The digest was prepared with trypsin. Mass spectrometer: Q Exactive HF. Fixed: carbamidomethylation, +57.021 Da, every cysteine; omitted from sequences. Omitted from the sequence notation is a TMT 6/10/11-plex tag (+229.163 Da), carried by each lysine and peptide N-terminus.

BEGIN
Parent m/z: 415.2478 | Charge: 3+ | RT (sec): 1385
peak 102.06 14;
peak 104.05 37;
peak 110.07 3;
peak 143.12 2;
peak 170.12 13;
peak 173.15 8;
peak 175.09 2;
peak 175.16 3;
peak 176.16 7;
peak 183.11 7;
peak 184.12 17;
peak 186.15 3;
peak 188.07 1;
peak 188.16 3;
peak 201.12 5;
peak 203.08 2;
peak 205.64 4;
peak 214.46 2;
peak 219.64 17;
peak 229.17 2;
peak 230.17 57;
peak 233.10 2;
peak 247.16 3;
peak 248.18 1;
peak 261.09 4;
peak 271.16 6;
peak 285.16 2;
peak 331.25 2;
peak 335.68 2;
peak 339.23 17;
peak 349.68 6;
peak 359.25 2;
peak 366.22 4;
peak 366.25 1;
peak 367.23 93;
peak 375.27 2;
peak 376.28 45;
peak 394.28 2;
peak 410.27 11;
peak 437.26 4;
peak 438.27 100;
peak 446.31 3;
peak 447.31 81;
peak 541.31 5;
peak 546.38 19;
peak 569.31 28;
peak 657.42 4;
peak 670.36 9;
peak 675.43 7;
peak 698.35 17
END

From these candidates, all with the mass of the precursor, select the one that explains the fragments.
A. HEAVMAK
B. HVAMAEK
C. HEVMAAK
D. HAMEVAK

D
Matched b and y ion counts: 4 for A, 3 for B, 4 for C and 12 for D.

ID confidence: confident
Matched peaks: 376.28 y1 | 447.31 y2 | 546.38 y3 | 675.43 y4 | 367.23 b1 | 184.12 b1^2 | 438.27 b2 | 219.64 b2^2 | 569.31 b3 | 285.16 b3^2 | 698.35 b4 | 349.68 b4^2 | 359.25 y1-NH3 | 657.42 y4-H2O | 339.23 a1 | 410.27 a2 | 541.31 a3 | 670.36 a4 | 175.09 int(AM-CO) | 203.08 int(AM) | 233.10 int(ME-CO) | 261.09 int(ME) | 102.06 E immonium | 104.05 M immonium | 110.07 H immonium | 230.17 whole tag